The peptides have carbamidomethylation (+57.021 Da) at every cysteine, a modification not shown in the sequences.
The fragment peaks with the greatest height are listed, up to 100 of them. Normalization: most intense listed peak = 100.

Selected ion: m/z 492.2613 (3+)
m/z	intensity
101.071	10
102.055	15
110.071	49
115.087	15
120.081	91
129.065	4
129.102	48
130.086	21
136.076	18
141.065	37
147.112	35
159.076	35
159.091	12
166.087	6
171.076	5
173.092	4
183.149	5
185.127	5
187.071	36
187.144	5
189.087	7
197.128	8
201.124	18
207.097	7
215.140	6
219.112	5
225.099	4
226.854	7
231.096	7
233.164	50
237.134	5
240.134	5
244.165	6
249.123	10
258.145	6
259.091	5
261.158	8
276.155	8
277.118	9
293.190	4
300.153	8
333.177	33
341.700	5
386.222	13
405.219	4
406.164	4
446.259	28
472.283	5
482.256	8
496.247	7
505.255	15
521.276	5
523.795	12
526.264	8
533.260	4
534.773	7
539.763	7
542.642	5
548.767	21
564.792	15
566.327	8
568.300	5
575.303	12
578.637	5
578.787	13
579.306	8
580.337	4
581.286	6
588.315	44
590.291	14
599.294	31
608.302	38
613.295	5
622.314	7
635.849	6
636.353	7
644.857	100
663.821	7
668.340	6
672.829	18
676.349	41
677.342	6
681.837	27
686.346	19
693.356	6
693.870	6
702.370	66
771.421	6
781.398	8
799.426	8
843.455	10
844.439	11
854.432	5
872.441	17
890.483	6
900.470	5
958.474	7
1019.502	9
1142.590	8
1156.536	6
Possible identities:
* ADIERTITELGEK (0.99)
Chemical formula: C62H107N17O24; Precursor error: -3.7 ppm; Intensity explained: 43%; Backbone bonds with an ion: 12 of 12; Taxon: Homo sapiens; Cleavage: one end was not made by the enzyme; Order taken from the database: none
Assigned peaks: [(147.112, "y1"), (276.155, "y2"), (333.177, "y3"), (446.259, "y4"), (575.303, "y5"), (676.349, "y6"), (890.483, "y8"), (523.795, "y9^2"), (588.315, "y10^2"), (644.857, "y11^2"), (702.370, "y12^2"), (187.071, "b2"), (300.153, "b3"), (686.346, "b6"), (799.426, "b7"), (900.470, "b8"), (1142.590, "b10"), (129.102, "y1-H2O"), (130.086, "y1-NH3"), (258.145, "y2-H2O"), (771.421, "y7-H2O"), (579.306, "y10-H2O^2"), (635.849, "y11-H2O^2"), (668.340, "b6-H2O"), (159.076, "a2"), (472.283, "RTIT internal"), (102.055, "immonium E"), (636.353, "y11-H2O^2 iso1")]

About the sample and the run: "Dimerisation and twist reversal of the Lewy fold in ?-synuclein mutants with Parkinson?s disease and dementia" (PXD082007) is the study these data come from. Sample origin: Homo sapiens. Recorded for this sample: material: brain; extract: sarkosyl-insoluble fraction; method: label-free LC-MS/MS, Q Exactive Plus. Enzyme: trypsin. Ion dissociation was performed by HCD.